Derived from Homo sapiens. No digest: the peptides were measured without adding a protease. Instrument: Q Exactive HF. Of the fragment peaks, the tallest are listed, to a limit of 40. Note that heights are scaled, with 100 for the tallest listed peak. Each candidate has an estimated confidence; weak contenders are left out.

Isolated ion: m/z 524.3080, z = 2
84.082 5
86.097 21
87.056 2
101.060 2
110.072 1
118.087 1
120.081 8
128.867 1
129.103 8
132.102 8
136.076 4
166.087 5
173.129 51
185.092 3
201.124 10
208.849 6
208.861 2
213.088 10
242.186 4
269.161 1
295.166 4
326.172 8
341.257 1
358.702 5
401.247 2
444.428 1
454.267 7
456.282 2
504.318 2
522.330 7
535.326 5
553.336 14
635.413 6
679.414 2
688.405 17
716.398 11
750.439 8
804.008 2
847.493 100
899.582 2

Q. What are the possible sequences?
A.
1. SLPDIKVYL [firm]

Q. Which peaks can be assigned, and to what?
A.
m/z 132.102: y1
m/z 295.166: y2
m/z 522.330: y4
m/z 635.413: y5
m/z 750.439: y6
m/z 847.493: y7
m/z 201.124: b2
m/z 504.318: y4-H2O
m/z 173.129: a2
m/z 185.092: int. PD-CO
m/z 213.088: int. PD
m/z 242.186: int. IK
m/z 326.172: int. LPD
m/z 341.257: int. IKV
m/z 454.267: int. PDIK
m/z 456.282: int. DIKV
m/z 553.336: int. PDIKV
m/z 716.398: int. PDIKVY
m/z 84.082: imm K-NH3
m/z 86.097: imm L/I
m/z 136.076: imm Y

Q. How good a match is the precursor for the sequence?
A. The theoretical value, m/z 524.3079, yields a relative error of +0.2 ppm.

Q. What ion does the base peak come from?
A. m/z: 847.493 | Ion: y7 | Description: the last 7 residues (PDIKVYL), charge 1+

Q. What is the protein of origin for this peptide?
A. Regulator of G-protein signaling 14 (RGS14, O43566), residues 338 to 346.

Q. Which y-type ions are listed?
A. y1, y2, y4, y5, y6 and y7.